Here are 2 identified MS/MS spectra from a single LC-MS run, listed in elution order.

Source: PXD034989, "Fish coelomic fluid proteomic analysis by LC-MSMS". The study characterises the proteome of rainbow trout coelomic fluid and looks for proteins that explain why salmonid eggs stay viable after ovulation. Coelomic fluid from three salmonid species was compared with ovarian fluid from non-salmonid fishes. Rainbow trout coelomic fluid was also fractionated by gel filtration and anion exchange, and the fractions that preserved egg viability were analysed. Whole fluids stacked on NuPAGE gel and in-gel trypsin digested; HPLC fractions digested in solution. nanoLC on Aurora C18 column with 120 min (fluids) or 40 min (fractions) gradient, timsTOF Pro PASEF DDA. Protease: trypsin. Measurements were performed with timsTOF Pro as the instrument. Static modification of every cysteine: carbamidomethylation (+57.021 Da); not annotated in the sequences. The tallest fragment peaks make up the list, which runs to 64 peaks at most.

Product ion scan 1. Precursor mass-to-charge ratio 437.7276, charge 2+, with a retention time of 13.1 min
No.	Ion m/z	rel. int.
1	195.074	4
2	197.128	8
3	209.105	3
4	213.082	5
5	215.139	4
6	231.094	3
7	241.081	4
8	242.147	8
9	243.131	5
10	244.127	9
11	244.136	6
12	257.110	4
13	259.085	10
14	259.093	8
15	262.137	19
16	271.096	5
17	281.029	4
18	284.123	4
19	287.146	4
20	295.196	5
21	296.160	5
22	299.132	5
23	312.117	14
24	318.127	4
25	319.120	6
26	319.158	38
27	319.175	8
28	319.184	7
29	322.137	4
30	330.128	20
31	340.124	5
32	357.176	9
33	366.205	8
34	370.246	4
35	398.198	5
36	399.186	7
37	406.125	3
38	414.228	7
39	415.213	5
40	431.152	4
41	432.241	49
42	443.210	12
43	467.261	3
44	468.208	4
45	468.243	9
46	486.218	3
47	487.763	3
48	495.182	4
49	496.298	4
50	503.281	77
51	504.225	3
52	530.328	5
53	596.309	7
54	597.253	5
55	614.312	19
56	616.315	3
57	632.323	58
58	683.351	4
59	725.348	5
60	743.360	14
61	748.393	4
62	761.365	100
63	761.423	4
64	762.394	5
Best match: IEEALGDK
Match confidence: 98%
Also possible: nothing close
Annotated peaks:
ion	m/z
y2	262.137
y3	319.158
y4	432.241
y5	503.281
y6	632.323
y7	761.365
b2	243.131
b4	443.210
y2-H2O	244.127
y4-H2O	414.228
y4-NH3	415.213
y6-H2O	614.312
y7-H2O	743.360
a2	215.139
int. ALG	242.147
int. EEA-H2O	312.117
int. EEA	330.128
int. ALGD	357.176

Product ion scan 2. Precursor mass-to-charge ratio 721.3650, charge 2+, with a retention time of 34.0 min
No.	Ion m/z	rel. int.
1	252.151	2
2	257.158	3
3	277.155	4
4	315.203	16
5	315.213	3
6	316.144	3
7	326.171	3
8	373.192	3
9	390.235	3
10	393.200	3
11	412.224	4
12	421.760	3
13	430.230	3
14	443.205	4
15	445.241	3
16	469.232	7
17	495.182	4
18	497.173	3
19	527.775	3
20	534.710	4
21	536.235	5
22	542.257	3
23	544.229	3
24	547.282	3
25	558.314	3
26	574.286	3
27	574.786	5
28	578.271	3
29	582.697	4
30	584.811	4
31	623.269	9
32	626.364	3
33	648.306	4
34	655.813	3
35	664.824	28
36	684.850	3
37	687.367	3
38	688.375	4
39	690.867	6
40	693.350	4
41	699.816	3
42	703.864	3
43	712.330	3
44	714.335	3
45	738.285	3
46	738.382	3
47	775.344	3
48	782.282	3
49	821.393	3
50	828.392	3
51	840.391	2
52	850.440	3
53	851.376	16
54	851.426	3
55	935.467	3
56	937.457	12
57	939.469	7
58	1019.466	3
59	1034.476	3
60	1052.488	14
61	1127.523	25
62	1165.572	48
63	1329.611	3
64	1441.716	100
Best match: LYIDSYEKDPAK
Match confidence: 99%
Also possible: nothing close
Annotated peaks:
ion	m/z
y3	315.203
y4	430.230
y5	558.314
y6	687.367
y7	850.440
y8	937.457
y8 2+	469.232
y9	1052.488
y10	1165.572
y11 2+	664.824
b2	277.155
b3	390.235
b9	1127.523
b11 2+	648.306
y4-H2O	412.224
y9-H2O	1034.476
y10-NH3 2+	574.786
y11-H2O 2+	655.813
b5-H2O	574.286
precursor	1441.716
int. YEKD	536.235